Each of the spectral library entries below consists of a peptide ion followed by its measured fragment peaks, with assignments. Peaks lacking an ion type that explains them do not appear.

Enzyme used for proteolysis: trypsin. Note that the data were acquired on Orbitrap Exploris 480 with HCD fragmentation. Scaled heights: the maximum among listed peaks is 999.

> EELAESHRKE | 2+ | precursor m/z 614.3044
231.099   151 <a2>
241.085   102 <b2-H2O>
259.093   475 <b2>
354.170   196 <b3-H2O>
372.181   101 <b3>
393.200   93 <y6++>
428.720   224 <y7++>
485.260   473 <y8++>
531.780   90 <b9-H2O++>
540.776   135 <b9++>
549.781   223 <y9++>
569.320   167 <y4>
605.300   999 <precursor-H2O++>
656.350   454 <y5>
785.395   531 <y6>
856.429   637 <y7>
969.520   279 <y8>
How sure: high, 99%

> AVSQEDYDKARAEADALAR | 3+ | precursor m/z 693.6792
136.077   36 <imm Y>
143.119   553 <a2>
171.114   250 <b2>
175.121   66 <y1>
216.099   118 <internal SQ>
258.149   39 <b3>
430.279   129 <y4>
522.288   35 <y10++>
528.284   23 <y5-NH3>
545.312   21 <y5>
586.334   207 <y11++>
616.348   29 <y6>
636.977   401 <y17+++>
643.854   60 <y12++>
670.000   80 <y18+++>
688.011   49 <precursor-NH3+++>
725.378   222 <y13++>
774.384   29 <y14-NH3++>
782.895   301 <y14++>
816.435   29 <y8>
838.426   63 <y15-H2O++>
838.915   75 <y15-NH3++>
847.416   500 <y15++>
902.925   93 <y16-NH3++>
911.444   163 <y16++>
945.960   52 <y17-H2O++>
946.463   70 <y17-NH3++>
954.962   999 <y17++>
How sure: high, 99%

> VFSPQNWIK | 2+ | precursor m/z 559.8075
120.082   938 <imm F>
129.103   162 <y1-H2O>
130.087   87 <y1-NH3>
147.114   117 <y1>
219.151   999 <a2>
247.144   470 <b2>
393.223   431 <y6++>
427.734   92 <y7-H2O++>
446.277   84 <y3>
501.258   92 <y8-H2O++>
688.374   109 <y5>
785.436   541 <y6>
872.466   787 <y7>
1019.531   191 <y8>
How sure: high, 99%